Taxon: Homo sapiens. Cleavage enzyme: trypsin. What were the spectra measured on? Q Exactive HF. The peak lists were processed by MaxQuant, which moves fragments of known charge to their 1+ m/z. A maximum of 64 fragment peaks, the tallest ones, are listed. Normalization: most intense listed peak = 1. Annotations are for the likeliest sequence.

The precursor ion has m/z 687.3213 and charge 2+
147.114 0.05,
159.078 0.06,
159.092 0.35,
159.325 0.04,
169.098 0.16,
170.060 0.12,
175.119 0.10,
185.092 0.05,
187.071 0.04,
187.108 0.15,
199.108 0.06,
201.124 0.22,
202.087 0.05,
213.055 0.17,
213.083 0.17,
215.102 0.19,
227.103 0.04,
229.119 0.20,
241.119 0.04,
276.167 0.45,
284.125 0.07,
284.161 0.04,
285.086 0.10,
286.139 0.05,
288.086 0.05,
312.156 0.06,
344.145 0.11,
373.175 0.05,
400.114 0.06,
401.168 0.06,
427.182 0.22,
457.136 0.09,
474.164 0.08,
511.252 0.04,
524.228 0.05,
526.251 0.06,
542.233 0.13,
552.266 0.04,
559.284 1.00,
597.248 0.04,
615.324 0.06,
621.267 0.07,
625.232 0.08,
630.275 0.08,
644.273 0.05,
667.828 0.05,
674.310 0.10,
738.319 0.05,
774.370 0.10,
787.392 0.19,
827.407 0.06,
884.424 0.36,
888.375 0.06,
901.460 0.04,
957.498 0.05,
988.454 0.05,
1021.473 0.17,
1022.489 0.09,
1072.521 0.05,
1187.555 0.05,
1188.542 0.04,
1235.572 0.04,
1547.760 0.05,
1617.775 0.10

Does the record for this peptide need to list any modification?
No modifications to list.

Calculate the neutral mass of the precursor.
The value is 1372.628 Da, the product of (m/z − 1.00728) and 2.

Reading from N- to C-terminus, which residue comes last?
Arginine, i.e. R.

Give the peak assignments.
175.12 = y1 +R, 276.17 = y2 +T, 559.28 = y5 +PAD, 674.31 = y6 +D, 787.39 = y7 +I, 957.50 = y9 +GI, 1072.52 = y10 +D, 1187.56 = y11 +D, 474.16 = b4, 284.13 = int. DPA, 286.14 = int. DGI, 401.17 = int. DDGI, 159.09 = imm W

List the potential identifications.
{"WDDGIIDPADTR": "99%"}